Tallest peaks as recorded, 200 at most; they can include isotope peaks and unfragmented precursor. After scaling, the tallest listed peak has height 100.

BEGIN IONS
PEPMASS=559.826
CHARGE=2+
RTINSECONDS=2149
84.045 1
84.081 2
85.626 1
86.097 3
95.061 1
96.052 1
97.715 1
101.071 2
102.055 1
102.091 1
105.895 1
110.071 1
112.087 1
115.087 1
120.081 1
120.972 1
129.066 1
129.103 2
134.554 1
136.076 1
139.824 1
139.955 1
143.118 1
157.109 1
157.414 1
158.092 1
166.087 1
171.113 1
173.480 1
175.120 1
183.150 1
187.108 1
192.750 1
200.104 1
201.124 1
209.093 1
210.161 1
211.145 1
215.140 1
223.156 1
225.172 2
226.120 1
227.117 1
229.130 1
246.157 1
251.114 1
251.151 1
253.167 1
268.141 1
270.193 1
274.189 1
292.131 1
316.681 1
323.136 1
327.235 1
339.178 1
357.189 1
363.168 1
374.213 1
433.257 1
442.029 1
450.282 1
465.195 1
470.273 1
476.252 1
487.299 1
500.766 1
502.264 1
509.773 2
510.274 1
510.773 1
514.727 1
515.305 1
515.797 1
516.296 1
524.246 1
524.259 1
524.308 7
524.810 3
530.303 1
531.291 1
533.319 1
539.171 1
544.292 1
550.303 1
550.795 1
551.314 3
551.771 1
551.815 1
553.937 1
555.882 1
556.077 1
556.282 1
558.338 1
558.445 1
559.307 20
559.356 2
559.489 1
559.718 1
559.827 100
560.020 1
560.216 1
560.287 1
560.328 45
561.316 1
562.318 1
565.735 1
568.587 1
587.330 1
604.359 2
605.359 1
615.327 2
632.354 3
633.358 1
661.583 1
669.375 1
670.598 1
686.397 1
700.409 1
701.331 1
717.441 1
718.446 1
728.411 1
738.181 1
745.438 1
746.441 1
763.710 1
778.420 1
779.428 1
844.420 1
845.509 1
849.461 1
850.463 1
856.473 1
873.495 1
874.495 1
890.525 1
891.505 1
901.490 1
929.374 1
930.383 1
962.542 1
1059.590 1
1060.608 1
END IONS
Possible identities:
1. RLYQAIQRA	99%
Elemental formula: C49H83N17O13; Matched intensity: 52%; Backbone bonds with an ion: 7 of 8; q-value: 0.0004; From protein: Conserved oligomeric Golgi complex subunit 4 (COG4, Q9H9E3); Location: 121-129; Protein's organism: Homo sapiens; Observed mass: 1117.637 Da; Residues the ladder does not order: Q4-A5
Peaks accounted for: 246.157 [y2 +RA]; 374.213 [y3 +Q]; 487.299 [y4 +I]; 686.397 [y6 +QA]; 849.461 [y7 +Y]; 962.542 [y8 +L]; 270.193 [b2 +RL]; 433.257 [b3 +Y]; 632.354 [b5 +QA]; 316.681 [b5++]; 745.438 [b6 +I]; 873.495 [b7 +Q]; 515.305 [b8++ +R]; 229.130 [y2-NH3]; 357.189 [y3-NH3]; 470.273 [y4-NH3]; 669.375 [y6-NH3]; 253.167 [b2-NH3]; 544.292 [b4-NH3]; 615.327 [b5-NH3]; 728.411 [b6-NH3]; 856.473 [b7-NH3]; 604.359 [a5]; 717.441 [a6]; 551.314 [p-NH3++]; 559.827 [p++]; 363.168 [int. YQA]; 476.252 [int. LYQA]; 84.045 [imm Q-NH3]; 86.097 [imm L/I]; 101.071 [imm Q]; 112.087 [imm R-NH3]; 136.076 [imm Y]; 551.815 [p-NH3++ isotope]; 605.359 [a5 isotope]; 633.358 [b5 isotope]; 718.446 [a6 isotope]; 746.441 [b6 isotope]; 850.463 [y7 isotope]; 874.495 [b7 isotope]

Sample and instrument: In terms of species, the sample is from Homo sapiens. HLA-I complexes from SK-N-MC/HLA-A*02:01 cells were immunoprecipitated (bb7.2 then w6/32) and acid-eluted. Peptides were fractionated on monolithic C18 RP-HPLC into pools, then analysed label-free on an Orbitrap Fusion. The sample: run type: fraction series; strain: SK-N-MC expressing HLA-A*02:01; material: cells; health: Ewing sarcoma; treatment: interferon gamma; dose: 100 IU/mL; time: 24 h; extract: HLA class I peptides (bb7.2 immunoprecipitation); fraction: 4. No protease was added before measurement. These are HCD spectra acquired on Orbitrap Fusion.